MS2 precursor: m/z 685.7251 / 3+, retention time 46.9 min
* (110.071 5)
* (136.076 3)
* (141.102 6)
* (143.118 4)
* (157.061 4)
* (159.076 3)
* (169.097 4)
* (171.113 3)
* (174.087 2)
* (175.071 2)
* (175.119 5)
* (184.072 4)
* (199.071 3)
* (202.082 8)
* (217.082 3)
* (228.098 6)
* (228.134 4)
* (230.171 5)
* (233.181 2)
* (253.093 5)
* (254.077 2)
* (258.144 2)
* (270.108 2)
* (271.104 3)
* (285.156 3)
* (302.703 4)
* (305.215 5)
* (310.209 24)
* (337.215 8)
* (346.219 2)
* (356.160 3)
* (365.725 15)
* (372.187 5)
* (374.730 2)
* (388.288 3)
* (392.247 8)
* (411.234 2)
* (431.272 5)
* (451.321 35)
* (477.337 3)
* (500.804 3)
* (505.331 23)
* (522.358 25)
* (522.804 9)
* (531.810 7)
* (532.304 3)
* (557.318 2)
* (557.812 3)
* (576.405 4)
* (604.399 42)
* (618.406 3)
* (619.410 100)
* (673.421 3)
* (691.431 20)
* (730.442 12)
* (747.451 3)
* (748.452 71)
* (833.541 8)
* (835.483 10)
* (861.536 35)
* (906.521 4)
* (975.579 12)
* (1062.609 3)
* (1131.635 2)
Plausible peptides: {"(tmtpro)-SLVSGLNSSASEPAK(tmtpro)": "99%"}
Modifications: a TMTpro tag on the N-terminus and a TMTpro tag on K15; Monoisotopic mass: 2054.1505 Da; Intensity explained: 84%; Backbone bonds with an ion: 14 of 14; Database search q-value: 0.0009; Organism: Homo sapiens; Measured neutral mass: 2054.153 Da; Residues the ladder does not order: none
Annotation:
* 141.102 = internal PA-CO
* 143.118 = internal GL-CO
* 157.061 = internal SS-H2O
* 159.076 = internal SA
* 169.097 = internal PA
* 171.113 = internal GL
* 174.087 = internal NS-CO
* 175.071 = internal SS
* 184.072 = internal NS-H2O
* 199.071 = internal SE-H2O
* 202.082 = internal NS
* 217.082 = internal SE
* 228.134 = internal LN
* 258.144 = internal SGL
* 285.156 = internal GLN
* 305.215 = whole tag
* 310.209 = y3(2+)
* 365.725 = y4-H2O(2+)
* 372.187 = internal SGLN
* 374.730 = y4(2+)
* 392.247 = b1
* 451.321 = y1
* 477.337 = a2
* 505.331 = b2
* 522.358 = y2
* 576.405 = a3
* 604.399 = b3
* 619.410 = y3
* 673.421 = b4-H2O
* 691.431 = b4
* 730.442 = b5-H2O
* 748.452 = b5
* 833.541 = a6
* 835.483 = y5
* 861.536 = b6
* 906.521 = y6
* 975.579 = b7
* 1062.609 = b8
* 1131.635 = b9-H2O

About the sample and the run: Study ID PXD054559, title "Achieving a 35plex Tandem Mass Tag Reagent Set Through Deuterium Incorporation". In terms of species, the sample is from Homo sapiens. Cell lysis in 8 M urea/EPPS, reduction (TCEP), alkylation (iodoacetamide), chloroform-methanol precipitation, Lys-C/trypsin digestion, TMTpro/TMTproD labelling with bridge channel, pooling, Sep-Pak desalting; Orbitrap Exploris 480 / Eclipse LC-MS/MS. Sample details: material: cells. Digestion protease: trypsin. Peptides were fragmented with HCD.